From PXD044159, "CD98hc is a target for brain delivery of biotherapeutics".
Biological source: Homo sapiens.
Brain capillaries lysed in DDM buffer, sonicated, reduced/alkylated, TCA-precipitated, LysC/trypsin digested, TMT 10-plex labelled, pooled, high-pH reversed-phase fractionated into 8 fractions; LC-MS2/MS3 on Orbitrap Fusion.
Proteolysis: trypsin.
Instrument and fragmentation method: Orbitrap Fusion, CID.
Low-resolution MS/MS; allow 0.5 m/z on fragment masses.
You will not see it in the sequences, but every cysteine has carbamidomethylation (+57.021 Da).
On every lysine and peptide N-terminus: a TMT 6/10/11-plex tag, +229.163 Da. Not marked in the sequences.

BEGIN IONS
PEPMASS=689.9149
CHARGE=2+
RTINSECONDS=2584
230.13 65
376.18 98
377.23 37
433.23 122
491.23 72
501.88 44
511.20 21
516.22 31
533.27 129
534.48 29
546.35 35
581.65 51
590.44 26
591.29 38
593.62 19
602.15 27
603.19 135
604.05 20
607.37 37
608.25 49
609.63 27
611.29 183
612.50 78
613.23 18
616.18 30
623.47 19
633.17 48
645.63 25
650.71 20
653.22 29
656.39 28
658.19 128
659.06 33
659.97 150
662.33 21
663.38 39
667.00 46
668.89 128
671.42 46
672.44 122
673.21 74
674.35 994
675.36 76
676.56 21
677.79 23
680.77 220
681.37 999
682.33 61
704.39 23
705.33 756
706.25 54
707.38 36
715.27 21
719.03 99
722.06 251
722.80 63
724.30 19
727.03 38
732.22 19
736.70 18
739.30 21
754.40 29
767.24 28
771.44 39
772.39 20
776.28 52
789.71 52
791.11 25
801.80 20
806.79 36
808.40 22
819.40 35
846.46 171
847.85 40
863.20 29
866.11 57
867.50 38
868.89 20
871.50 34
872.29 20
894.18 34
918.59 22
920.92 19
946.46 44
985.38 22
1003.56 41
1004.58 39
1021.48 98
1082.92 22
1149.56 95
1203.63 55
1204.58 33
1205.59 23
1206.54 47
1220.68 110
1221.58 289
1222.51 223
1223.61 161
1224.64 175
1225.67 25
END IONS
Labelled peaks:
m/z 376.18: y1 +K
m/z 433.23: y2 +G
m/z 546.35: y3 +L
m/z 674.35: y5 +AG
m/z 846.46: y7 +GD
m/z 533.27: b2 +FR
m/z 590.44: b3 +G
m/z 705.33: b4 +D
m/z 776.28: b5 +A
m/z 946.46: b7 +GL
m/z 1003.56: b8 +G
m/z 656.39: y5-H2O
m/z 771.44: y6-H2O
m/z 516.22: b2-NH3
m/z 680.77: prec-H2O++
m/z 675.36: y5 iso1
m/z 706.25: b4 iso1
Matches:
1. FRGDAGLGK | 0.99
PTMs: only the fixed ones; Formula: C56[13C]8H105N15[15N]2O16; Error: +1.3 ppm; Intensity explained: 34%; Backbone bonds with an ion: 7 of 8; Species: Homo sapiens; Neutral mass: 1377.815 Da; Order not shown by the fragments: F1-R2